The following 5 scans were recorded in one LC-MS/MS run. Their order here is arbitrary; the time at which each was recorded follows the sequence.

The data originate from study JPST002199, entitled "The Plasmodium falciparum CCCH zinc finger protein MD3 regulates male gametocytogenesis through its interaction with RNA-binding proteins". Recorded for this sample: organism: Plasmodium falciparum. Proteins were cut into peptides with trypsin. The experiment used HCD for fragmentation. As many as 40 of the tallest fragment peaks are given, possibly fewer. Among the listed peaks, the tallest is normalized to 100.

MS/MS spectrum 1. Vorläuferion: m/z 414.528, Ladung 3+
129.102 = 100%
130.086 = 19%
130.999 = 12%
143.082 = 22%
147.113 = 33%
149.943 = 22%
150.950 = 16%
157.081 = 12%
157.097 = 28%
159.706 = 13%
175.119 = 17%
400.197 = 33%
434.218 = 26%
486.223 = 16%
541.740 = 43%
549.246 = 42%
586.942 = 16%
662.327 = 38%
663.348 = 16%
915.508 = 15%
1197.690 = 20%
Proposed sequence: AAQGDHLDC[Carbamidomethyl]VR - firm, 99%
Explained peaks: 143.08 b2, 175.12 y1, 400.20 y6++, 434.22 y3, 486.22 y8++, 541.74 y9-NH3++, 549.25 y4, 662.33 y5
Retention time: 15.8 min

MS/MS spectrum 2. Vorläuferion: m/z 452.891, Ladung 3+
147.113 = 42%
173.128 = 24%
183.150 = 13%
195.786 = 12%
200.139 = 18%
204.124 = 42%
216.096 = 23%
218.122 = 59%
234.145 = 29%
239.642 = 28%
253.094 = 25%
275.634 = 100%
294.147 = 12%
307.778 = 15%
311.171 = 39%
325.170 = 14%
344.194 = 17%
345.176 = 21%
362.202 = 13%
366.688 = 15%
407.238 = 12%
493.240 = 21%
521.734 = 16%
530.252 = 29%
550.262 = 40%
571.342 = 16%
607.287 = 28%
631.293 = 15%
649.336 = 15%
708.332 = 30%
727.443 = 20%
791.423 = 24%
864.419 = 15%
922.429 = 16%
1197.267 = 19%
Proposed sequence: PSLHDVTNMQSK - firm, 99%
Explained peaks: 147.11 y1, 216.10 int. TN, 218.12 b4++, 234.15 y2, 253.09 int. HD, 275.63 b5++, 325.17 b6++, 344.19 y3-H2O, 345.18 y3-NH3, 362.20 y3, 366.69 b7-H2O++, 493.24 y4, 521.73 y9-NH3++, 530.25 y9++, 550.26 b5, 607.29 y5, 649.34 b6, 708.33 y6, 864.42 b8, 922.43 y8
Retention time: 30.0 min

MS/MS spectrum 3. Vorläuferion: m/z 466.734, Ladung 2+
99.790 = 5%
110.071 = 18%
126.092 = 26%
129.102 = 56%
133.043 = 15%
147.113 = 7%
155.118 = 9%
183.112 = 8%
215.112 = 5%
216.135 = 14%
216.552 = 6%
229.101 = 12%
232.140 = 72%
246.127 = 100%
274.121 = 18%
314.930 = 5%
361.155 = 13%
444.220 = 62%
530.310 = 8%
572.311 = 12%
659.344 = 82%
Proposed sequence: C[Carbamidomethyl]LSKPDGR - firm, 98%
Explained peaks: 133.04 a1, 215.11 y2-NH3, 216.14 int. SK, 232.14 y2, 246.13 a2, 274.12 b2, 361.16 b3, 444.22 y4, 572.31 y5, 659.34 y6
Retention time: 16.3 min

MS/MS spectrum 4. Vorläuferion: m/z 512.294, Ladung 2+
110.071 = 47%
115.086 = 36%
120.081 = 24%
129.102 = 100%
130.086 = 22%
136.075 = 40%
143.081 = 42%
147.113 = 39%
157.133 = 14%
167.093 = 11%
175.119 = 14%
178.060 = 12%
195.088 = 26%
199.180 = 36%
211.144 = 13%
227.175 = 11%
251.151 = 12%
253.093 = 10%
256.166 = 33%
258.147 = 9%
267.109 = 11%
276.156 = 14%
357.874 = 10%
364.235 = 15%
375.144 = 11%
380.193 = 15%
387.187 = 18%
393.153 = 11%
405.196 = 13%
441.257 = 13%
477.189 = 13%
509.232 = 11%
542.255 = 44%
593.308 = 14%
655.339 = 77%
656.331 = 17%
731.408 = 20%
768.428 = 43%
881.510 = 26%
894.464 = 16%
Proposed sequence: AALILHEEK - firm, 99%
Explained peaks: 110.07 immonium H, 115.09 a2, 129.10 y1-H2O, 130.09 y1-NH3, 143.08 b2, 147.11 y1, 199.18 int. LI-CO, 227.18 int. LI, 251.15 int. LH, 256.17 b3, 258.15 y2-H2O, 267.11 int. HE, 276.16 y2, 364.24 int. ILH, 380.19 int. LHE, 387.19 y3-H2O, 405.20 y3, 441.26 y7++, 509.23 int. LHEE, 542.26 y4, 655.34 y5, 768.43 y6, 881.51 y7
Retention time: 21.3 min

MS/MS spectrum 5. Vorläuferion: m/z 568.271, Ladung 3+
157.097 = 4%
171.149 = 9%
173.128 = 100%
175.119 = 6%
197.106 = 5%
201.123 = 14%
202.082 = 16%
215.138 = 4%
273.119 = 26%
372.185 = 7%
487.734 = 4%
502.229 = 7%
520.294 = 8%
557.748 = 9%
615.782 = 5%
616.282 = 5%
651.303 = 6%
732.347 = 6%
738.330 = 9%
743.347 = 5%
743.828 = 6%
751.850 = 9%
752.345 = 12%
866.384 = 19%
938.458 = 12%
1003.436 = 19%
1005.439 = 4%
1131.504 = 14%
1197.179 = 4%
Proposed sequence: TVSNAVQHQCDTIMR - firm, 99%
Explained peaks: 173.13 a2, 175.12 y1, 201.12 b2, 202.08 int. SN, 215.14 int. TI, 273.12 int. SNA, 372.19 int. VSNA, 502.23 y8++, 520.29 y4, 557.75 y9-NH3++, 615.78 y10++, 616.28 y10++ iso1, 651.30 y11++, 738.33 y6, 751.85 y13++, 752.35 y13++ iso1, 866.38 y7, 1003.44 y8, 1131.50 y9
Retention time: 24.7 min